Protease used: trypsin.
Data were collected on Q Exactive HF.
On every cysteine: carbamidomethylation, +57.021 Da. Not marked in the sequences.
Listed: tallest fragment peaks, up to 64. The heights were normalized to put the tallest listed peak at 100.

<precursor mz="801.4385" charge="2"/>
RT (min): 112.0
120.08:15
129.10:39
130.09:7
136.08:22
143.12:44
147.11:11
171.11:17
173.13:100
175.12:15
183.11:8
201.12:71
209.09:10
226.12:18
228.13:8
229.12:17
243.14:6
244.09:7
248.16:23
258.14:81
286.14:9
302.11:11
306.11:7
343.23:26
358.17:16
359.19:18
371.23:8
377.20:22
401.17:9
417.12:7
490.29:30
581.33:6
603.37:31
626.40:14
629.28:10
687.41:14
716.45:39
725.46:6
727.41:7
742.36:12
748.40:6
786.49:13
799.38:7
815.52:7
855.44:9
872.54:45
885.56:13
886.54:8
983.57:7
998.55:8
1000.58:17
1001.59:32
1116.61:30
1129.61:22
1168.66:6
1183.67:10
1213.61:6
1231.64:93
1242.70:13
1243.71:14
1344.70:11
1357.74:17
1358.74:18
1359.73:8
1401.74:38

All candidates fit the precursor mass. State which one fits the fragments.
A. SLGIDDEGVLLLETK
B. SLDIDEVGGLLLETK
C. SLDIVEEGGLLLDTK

Final answer: A, SLGIDDEGVLLLETK.

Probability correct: 99%
What each peak is: {"y1": 147.11, "y2": 248.16, "y3": 377.20, "y4": 490.29, "y5": 603.37, "y6": 716.45, "y7": 815.52, "y8": 872.54, "y9": 1001.59, "y10": 1116.61, "y11": 1231.64, "y13": 1401.74, "b2": 201.12, "b3": 258.14, "b4": 371.23, "y1-H2O": 129.10, "y1-NH3": 130.09, "y3-H2O": 359.19, "y9-H2O": 983.57, "b2-H2O": 183.11, "a2": 173.13, "a4": 343.23, "int LG-CO": 143.12, "int LG": 171.11, "int ID": 229.12, "int GID": 286.14, "int GIDD": 401.17, "int DDEG": 417.12}